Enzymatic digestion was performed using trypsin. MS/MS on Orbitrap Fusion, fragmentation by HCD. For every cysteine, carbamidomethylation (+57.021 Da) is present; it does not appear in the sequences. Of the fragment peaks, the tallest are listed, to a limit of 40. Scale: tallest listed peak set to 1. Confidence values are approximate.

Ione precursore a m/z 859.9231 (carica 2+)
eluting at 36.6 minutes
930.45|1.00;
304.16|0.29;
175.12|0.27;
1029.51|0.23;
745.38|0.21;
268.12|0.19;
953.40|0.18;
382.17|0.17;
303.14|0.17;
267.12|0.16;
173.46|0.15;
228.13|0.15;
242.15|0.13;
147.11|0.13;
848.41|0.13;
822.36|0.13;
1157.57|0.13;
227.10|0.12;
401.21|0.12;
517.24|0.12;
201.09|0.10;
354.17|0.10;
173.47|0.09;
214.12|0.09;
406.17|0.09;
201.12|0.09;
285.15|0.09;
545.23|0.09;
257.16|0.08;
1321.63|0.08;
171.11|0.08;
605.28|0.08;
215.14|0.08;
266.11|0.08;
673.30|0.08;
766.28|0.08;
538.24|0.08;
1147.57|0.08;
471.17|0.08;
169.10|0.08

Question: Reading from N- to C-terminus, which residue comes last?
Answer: R, that is, arginine.

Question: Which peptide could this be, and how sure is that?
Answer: VGGANYQVPVEVSDER [near certain]

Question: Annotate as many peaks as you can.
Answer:
y(1) 175.12
b(3) 214.12
internal QV 228.13
a(4) 257.16
b(4) 285.15
y(2) 304.16
b(5)-NH3 382.17
internal NYQ 406.17
b(6)-NH3 545.23
y(5) 605.28
b(7)-NH3 673.30
y(8) 930.45
y(9) 1029.51
y(10) 1157.57